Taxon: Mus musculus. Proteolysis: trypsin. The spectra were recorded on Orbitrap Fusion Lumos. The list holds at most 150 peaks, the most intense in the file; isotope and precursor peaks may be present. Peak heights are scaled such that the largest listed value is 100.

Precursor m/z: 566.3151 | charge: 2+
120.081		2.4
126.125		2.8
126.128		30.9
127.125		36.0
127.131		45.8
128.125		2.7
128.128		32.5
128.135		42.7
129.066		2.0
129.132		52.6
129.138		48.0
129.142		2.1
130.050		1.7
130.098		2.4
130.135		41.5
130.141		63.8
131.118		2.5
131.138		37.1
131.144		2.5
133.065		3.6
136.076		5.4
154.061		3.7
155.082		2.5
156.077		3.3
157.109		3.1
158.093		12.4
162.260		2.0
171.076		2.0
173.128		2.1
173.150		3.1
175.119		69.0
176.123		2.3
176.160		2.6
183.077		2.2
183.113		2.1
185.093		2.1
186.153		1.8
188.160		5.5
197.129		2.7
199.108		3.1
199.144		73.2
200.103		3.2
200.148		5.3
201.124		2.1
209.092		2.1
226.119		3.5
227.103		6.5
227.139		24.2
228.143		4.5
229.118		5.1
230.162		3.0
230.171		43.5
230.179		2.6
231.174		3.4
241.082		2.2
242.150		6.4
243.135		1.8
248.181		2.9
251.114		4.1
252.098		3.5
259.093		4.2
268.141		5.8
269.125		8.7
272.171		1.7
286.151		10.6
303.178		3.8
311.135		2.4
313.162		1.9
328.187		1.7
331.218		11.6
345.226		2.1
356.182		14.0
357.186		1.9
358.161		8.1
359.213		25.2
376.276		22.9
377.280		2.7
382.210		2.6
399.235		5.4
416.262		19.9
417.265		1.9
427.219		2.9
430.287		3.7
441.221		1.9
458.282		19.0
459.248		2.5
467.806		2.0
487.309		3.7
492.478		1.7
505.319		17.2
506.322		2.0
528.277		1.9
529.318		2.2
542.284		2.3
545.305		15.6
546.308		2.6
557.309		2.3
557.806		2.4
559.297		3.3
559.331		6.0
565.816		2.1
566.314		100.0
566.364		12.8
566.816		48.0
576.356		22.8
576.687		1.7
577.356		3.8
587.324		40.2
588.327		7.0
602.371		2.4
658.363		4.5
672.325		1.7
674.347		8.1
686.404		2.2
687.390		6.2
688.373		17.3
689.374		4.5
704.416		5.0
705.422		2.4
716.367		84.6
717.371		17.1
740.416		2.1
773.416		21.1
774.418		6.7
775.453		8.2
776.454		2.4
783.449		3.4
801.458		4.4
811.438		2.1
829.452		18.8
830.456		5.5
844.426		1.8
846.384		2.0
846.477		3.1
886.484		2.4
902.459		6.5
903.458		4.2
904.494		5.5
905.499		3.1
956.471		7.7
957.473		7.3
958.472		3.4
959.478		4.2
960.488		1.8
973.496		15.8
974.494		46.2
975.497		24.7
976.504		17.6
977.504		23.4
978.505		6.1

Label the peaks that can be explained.
175.12 is y1 +R | 303.18 is y2 +Q | 416.26 is y3 +L | 545.31 is y4 +E | 674.35 is y5 +E | 773.42 is y6 +V | 359.21 is b1 +[+229.1629]-E | 458.28 is b2 +V | 587.32 is b3 +E | 716.37 is b4 +E | 829.45 is b5 +L | 157.11 is y1-H2O | 158.09 is y1-NH3 | 286.15 is y2-NH3 | 399.24 is y3-NH3 | 528.28 is y4-NH3 | 811.44 is b5-H2O | 331.22 is a1 | 430.29 is a2 | 559.33 is a3 | 688.37 is a4 | 801.46 is a5 | 557.31 is parent-H2O++ | 557.81 is parent-NH3++ | 566.31 is parent++ | 201.12 is int. VE-CO | 229.12 is int. VE | 241.08 is int. EE-H2O | 242.15 is int. LQ | 243.14 is int. EL | 259.09 is int. EE | 358.16 is int. VEE | 230.17 is intact tag | 126.13 is tag reporter | 126.13 is tag reporter | 127.13 is tag reporter | 127.13 is tag reporter | 128.13 is tag reporter | 128.13 is tag reporter | 128.14 is tag reporter | 129.13 is tag reporter | 129.14 is tag reporter | 129.14 is tag reporter | 130.14 is tag reporter | 130.14 is tag reporter | 131.14 is tag reporter | 131.14 is tag reporter | 176.12 is y1 isotope | 231.17 is intact tag isotope | 417.27 is y3 isotope | 546.31 is y4 isotope | 566.82 is parent++ isotope | 588.33 is b3 isotope | 689.37 is a4 isotope | 717.37 is b4 isotope | 774.42 is y6 isotope | 830.46 is b5 isotope

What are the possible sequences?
{"[+229.1629]-EVEELQR": "confident, 99%"}

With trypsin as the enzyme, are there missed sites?
Missed sites: 0.

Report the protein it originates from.
Regulator of microtubule dynamics protein 3 (Rmdn3, Q3UJU9), residues 107 to 113.

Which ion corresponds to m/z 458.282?
The identity of the m/z 458.282 peak is b2: the first 2 residues (EV), charge 1+.